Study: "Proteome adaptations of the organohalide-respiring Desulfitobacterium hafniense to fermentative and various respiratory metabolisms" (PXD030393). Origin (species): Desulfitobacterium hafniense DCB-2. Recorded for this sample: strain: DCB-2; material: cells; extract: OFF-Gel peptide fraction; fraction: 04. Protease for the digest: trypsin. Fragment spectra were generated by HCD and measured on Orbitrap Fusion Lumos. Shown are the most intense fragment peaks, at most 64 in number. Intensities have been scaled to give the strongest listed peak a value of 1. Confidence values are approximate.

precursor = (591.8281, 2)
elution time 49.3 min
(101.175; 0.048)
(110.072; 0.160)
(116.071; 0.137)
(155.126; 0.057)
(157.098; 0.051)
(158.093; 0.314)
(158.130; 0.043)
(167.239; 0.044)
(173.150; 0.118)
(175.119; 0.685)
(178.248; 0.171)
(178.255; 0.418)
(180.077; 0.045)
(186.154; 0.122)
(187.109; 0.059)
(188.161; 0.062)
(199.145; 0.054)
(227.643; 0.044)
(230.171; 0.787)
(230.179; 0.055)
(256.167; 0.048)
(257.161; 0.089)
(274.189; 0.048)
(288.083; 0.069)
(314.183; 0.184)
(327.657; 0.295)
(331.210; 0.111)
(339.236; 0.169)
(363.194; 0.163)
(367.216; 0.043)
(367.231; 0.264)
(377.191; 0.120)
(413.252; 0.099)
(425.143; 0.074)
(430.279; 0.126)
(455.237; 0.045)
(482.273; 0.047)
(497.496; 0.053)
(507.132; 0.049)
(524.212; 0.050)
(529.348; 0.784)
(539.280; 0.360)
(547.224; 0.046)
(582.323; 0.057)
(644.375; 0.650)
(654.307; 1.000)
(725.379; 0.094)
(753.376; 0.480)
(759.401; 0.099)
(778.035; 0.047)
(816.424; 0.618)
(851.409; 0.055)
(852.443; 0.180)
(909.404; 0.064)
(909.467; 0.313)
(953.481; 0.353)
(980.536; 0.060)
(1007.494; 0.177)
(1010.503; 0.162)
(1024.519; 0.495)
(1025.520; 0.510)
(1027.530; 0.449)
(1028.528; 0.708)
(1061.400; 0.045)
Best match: [+229.1629]-HGDDVVGVR - 0.99
Mods: a TMT 6/10/11-plex tag on the N-terminus
Chemical formula: C47[13C]4H84N15[15N]O16
Precursor error: +5.1 ppm
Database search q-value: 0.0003
Protein: Electron-transferring-flavoprotein dehydrogenase (Dhaf_2774, B8FX79)
Organism: Desulfitobacterium hafniense
Measured neutral mass: 1181.642 Da
Peptide ends: one end was not made by the enzyme
Residues the ladder does not order: none
Fragment annotation:
b4	654.307
cleaved tag	230.171
y5	529.348
y1	175.119
y6	644.375
y8	816.424
b5	753.376
b3	539.280
y1-NH3	158.093
b7	909.467
b4++	327.657
b1	367.231
y3-NH3	314.183
b6	852.443
a1	339.236
imm. H	110.072
y4	430.279
b5++	377.191
y3	331.210
y7	759.401
y4-NH3	413.252
a5	725.379
y2-NH3	257.161
GDD internal	288.083
VV internal	199.145
VG internal	157.098
y2	274.189
VVG internal	256.167
b7++	455.237